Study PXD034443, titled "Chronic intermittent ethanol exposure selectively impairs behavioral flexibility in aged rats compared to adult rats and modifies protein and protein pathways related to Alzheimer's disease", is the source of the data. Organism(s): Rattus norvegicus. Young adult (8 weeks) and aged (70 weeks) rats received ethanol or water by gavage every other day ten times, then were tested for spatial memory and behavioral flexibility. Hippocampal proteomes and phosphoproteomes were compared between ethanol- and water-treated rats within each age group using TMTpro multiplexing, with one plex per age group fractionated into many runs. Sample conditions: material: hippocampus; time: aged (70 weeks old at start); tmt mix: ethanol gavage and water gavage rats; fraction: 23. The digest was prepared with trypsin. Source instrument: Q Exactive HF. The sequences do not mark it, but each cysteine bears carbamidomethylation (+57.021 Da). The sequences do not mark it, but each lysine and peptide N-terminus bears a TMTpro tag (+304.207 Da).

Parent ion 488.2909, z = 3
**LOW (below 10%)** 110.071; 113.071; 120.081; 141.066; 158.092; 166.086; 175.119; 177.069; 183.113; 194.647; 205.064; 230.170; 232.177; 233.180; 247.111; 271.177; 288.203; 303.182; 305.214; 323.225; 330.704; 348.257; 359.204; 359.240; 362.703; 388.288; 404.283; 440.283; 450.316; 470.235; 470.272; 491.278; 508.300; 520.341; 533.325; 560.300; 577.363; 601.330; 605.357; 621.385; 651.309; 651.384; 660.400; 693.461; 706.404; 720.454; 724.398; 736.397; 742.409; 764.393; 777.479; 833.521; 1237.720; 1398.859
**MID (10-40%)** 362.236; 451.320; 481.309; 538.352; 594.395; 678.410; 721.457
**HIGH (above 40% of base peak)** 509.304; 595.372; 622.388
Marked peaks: y1 +K at 451.320; y2 +S at 538.352; y3 +G at 595.372; y4 +M(ox) at 742.409; b1 +G at 362.236; b2 +F at 509.304; b3 +L at 622.388; b4 +V at 721.457; y2-H2O at 520.341; y3-H2O at 577.363; y4-CH4SO at 678.410; y4-H2O at 724.398; y4-H2O++ at 362.703; y5-CH4SO at 777.479; a2 at 481.309; a3 at 594.395; a4 at 693.461; int(M(ox)G-CO) at 177.069; int(M(ox)G) at 205.064; int(VM(ox)) at 247.111; Imm-F at 120.081; tag ion at 305.214
Hits: {"GFLVM(ox)GSK": "confident, 99%"}
Molecular formula: C54[13C]14H113N11[15N]4O17S | Precursor mass error: -0.1 ppm | Explained intensity: 76% | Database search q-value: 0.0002 | Neutral mass: 1461.851 Da | Order not shown by the fragments: none